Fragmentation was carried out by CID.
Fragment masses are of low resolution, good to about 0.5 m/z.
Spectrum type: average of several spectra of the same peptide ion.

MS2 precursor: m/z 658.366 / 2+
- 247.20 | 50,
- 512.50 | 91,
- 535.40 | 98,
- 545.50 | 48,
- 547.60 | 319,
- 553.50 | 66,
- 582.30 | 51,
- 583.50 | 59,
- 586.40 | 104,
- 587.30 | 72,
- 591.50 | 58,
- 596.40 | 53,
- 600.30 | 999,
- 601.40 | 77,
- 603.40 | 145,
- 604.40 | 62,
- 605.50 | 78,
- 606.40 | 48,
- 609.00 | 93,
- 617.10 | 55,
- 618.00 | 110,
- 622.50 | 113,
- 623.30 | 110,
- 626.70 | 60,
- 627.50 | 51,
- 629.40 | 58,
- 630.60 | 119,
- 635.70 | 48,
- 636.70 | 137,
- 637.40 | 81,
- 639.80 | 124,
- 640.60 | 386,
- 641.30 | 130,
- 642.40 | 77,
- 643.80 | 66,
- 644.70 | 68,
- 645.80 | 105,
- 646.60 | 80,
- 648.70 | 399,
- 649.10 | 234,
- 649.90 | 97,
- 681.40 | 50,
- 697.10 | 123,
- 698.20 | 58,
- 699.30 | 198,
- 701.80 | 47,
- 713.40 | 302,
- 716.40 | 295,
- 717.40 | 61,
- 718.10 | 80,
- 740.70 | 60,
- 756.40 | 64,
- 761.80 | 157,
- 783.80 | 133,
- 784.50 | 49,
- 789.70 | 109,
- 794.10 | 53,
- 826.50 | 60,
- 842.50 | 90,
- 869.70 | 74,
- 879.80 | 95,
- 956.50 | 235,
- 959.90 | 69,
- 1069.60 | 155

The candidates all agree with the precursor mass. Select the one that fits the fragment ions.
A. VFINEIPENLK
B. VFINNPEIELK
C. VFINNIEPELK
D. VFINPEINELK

Answer: A
Matched b and y fragment ions: 10 for A, 6 for B, 7 for C and 6 for D.

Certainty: very high
What each peak is:
  600.30 y5
  713.40 y6
  716.40 b6
  956.50 y8
  699.30 b6-NH3
  1069.60 y9
  603.40 b5
  535.40 y9++
  609.00 y10++
  842.50 y7
  601.40 y5 13C
  604.40 b5 13C
  717.40 b6 13C
  582.30 y5-H2O
  247.20 b2